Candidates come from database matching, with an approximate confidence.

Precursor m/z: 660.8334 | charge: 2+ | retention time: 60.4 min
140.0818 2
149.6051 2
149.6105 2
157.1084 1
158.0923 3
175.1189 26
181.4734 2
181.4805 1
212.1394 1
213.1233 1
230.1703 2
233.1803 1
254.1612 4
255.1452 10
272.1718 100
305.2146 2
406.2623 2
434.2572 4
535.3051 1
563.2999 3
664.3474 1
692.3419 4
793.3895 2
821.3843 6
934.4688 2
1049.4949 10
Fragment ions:
175.1189,y1
272.1718,y2
434.2572,b1
563.2999,b2
692.3419,b3
821.3843,b4
934.4688,b5
1049.4949,b6
157.1084,y1-H2O
158.0923,y1-NH3
254.1612,y2-H2O
255.1452,y2-NH3
406.2623,a1
535.3051,a2
664.3474,a3
793.3895,a4
305.2146,tag ion
Shortlist: {"[TMTpro]-EEEELDPR": "99%"}
Calculated mass: 1319.6530 Da | Error: -0.5 ppm | Matched intensity: 92% | Cleavages seen: 7 of 7 | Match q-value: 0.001 | Measured neutral mass: 1319.652 Da | Order not fixed by the main ion series: none

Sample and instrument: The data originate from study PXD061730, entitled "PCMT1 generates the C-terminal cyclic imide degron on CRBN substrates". The study covers Homo sapiens and Mus musculus. Urea lysis, reduction and alkylation, methanol-chloroform precipitation, Lys-C/trypsin digestion, TMTpro 16-plex labelling, high-pH reverse-phase fractionation into 20 pooled fractions, LC-MS/MS on an Orbitrap Eclipse. Experimental condition: run type: fraction series; material: hippocampus; tmt channels: wild type and Crbn knockout mice (4 each); fraction: 7. The protease used was trypsin. Instrument used: Orbitrap Eclipse. Fragmentation used: HCD.